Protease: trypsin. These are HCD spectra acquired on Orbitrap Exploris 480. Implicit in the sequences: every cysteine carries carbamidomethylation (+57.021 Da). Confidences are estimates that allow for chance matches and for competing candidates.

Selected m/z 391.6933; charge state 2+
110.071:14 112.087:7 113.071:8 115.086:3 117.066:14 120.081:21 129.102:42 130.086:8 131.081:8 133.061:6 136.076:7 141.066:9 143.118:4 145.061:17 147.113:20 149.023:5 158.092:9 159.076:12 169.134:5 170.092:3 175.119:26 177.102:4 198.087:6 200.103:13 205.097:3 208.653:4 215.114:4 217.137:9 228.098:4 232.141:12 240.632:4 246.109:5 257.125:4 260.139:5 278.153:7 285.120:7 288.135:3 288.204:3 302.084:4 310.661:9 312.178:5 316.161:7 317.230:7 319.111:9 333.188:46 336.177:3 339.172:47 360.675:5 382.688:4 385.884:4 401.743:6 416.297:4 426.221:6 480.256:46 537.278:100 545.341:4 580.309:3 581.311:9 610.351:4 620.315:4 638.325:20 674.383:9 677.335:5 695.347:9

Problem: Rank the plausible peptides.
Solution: SGTGFTGR
Estimated probability: 99%

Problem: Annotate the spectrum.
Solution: 537.278 = y5, 339.172 = y7-H2O²⁺, 480.256 = y4, 333.188 = y3, 175.119 = y1, 120.081 = immonium F, 638.325 = y6, 145.061 = b2, 117.066 = a2, 159.076 = int. GT, 232.141 = y2, 141.066 = int. GT-H2O, 695.347 = y7, 310.661 = y6-H2O²⁺, 158.092 = y1-NH3, 131.081 = int. GT-CO, 316.161 = y3-NH3, 112.087 = immonium R-NH3, 285.120 = b4-H2O, 677.335 = y7-H2O, 260.139 = y5-H2O²⁺, 246.109 = b3, 382.688 = precursor-H2O²⁺, 215.114 = y2-NH3, 177.102 = int. GF-CO, 228.098 = b3-H2O, 240.632 = y4²⁺, 620.315 = y6-H2O, 205.097 = int. GF